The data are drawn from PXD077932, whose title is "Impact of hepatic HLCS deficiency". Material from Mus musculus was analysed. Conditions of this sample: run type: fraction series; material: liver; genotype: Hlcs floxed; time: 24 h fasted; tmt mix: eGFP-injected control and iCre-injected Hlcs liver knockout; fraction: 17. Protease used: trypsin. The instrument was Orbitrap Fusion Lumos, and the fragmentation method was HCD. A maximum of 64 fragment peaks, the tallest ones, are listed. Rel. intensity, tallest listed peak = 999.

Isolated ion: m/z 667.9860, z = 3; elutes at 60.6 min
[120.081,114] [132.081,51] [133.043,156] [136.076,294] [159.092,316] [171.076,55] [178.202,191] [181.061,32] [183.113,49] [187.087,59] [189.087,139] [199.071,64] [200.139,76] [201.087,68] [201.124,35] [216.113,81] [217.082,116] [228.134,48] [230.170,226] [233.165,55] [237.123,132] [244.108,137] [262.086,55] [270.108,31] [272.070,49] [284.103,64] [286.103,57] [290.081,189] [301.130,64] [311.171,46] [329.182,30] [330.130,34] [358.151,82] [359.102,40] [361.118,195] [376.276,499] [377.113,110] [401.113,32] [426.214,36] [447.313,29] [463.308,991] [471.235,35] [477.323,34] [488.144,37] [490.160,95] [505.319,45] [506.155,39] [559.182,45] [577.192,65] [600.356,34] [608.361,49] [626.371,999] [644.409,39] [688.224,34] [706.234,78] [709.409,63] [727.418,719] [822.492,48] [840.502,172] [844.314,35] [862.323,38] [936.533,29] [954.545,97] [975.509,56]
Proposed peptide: SEC[Carbamidomethyl]EAEVGWNLTYSK[TMT6plex] - 0.99
Monoisotopic mass: 2000.9352 Da; Precursor mass error: +0.5 ppm; Bond coverage: 12 of 14; Stretches of unproven order: S1-E2, V7-G8
Interpreted peaks: 133.043: imm(C(cam)); 136.076: imm(Y); 159.092: imm(W); 189.087: a(2); 199.071: b(2)-18; 200.139: int. NL-28; 201.087: int. EA; 216.113: int. GW-28; 217.082: b(2); 228.134: int. NL; 230.170: whole tag; 244.108: int. GW; 262.086: int. EC[Carbamidomethyl]-28; 272.070: int. EC[Carbamidomethyl]-18; 290.081: int. EC[Carbamidomethyl]; 301.130: int. WN; 311.171: int. NLT-18; 329.182: int. NLT; 330.130: int. EAE; 358.151: int. GWN; 359.102: b(3)-18; 361.118: int. C[Carbamidomethyl]EA; 376.276: y(1); 377.113: b(3); 463.308: y(2); 471.235: int. GWNL; 488.144: b(4)-18; 490.160: int. EC[Carbamidomethyl]EA; 506.155: b(4); 559.182: b(5)-18; 577.192: b(5); 608.361: y(3)-18; 626.371: y(3); 688.224: b(6)-18; 706.234: b(6); 709.409: y(4)-18; 727.418: y(4); 822.492: y(5)-18; 840.502: y(5); 844.314: b(8)-18; 862.323: b(8); 936.533: y(6)-18; 954.545: y(6)